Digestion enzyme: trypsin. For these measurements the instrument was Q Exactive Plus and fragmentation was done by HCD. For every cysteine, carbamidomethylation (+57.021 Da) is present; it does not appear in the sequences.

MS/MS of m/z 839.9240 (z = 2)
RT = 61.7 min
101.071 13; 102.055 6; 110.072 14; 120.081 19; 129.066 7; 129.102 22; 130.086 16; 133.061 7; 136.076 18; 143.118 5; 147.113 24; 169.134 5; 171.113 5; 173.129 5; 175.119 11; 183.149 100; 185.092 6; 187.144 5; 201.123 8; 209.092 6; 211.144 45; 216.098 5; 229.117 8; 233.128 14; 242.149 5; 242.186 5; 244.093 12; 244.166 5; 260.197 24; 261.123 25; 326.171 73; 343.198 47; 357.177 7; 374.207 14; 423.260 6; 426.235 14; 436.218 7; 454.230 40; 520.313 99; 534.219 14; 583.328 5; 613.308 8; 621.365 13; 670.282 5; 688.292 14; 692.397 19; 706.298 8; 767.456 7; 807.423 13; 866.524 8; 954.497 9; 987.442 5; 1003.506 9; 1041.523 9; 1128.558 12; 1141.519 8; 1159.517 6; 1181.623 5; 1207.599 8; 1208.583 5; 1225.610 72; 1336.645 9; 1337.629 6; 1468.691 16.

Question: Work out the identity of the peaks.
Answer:
  147.113 y1
  260.197 y2
  423.260 y3
  520.313 y4
  621.365 y5
  692.397 y6
  807.423 y7
  954.497 y8
  1041.523 y9
  1128.558 y10
  1225.610 y11
  613.308 y11++
  1468.691 y13
  211.144 b2
  326.171 b3
  454.230 b4
  987.442 b9
  1159.517 b11
  129.102 y1-H2O
  130.086 y1-NH3
  242.186 y2-H2O
  1207.599 y11-H2O
  1208.583 y11-NH3
  1336.645 y12-NH3
  436.218 b4-H2O
  1141.519 b11-H2O
  183.149 a2
  426.235 a4
  185.092 internal PS
  201.123 internal LD-CO
  216.098 internal DQ-CO
  229.117 internal LD
  233.128 internal PY-CO
  244.093 internal DQ
  261.123 internal PY
  357.177 internal LDQ
  374.207 internal PYI
  534.219 internal PSSFD
  101.071 Imm-Q
  120.081 Imm-F
  136.076 Imm-Y

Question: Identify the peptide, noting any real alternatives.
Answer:
  PLDQPSSFDATPYIK (very high)

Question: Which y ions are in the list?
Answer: y1, y2, y3, y4, y5, y6, y7, y8, y9, y10, y11 and y13.

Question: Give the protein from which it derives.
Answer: Cullin-associated NEDD8-dissociated protein 1 (CAND1, Q86VP6), residues 552 to 566.

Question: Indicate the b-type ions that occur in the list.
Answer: b2, b3, b4, b9 and b11.